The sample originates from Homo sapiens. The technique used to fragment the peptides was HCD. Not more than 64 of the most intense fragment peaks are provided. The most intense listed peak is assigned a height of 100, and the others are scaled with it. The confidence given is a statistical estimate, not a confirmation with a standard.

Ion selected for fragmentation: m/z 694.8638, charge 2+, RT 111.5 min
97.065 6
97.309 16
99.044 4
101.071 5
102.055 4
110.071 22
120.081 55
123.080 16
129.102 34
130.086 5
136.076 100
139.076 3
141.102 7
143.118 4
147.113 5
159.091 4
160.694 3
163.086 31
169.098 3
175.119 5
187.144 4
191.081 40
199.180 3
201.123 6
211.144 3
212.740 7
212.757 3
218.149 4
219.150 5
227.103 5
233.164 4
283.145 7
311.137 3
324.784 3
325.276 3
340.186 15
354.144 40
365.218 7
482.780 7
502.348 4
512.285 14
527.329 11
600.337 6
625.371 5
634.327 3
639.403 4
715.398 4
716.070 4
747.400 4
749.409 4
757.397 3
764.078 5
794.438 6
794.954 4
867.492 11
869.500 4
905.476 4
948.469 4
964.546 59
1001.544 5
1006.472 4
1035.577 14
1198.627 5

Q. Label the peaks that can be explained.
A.
ion	m/z
y_1 +K	147.113
y_2 +A	218.149
y_3 +F	365.218
y_4 +F	512.285
y_5 +L	625.371
y_7 +EL	867.492
y_8 +P	964.546
y_8^2+	482.780
y_9 +A	1035.577
b_1 +[Carbamyl]-F	191.081
b_2 +Y	354.144
y_1-H2O	129.102
y_1-NH3	130.086
y_2-NH3	201.123
a_1	163.086
int AP-CO	141.102
int AP	169.098
int PE	227.103
int PEL	340.186
int PELLF	600.337
int PELLFF	747.400
E immonium	102.055
F immonium	120.081
Y immonium	136.076

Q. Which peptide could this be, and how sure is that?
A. [Carbamyl]-FYAPELLFFAK
Probability: 99%
Other contenders: none

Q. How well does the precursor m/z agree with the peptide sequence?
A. Compared with the calculated m/z (694.8661), the error amounts to -3.3 ppm.

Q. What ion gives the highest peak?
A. Identity of m/z 136.076: Y immonium - the immonium ion of tyrosine.

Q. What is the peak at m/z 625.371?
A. The signal at m/z 625.371 is annotated y_5: the last 5 residues (LFFAK), charge 1+.

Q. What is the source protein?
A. Albumin (ALB, P02768), residues 173 to 183.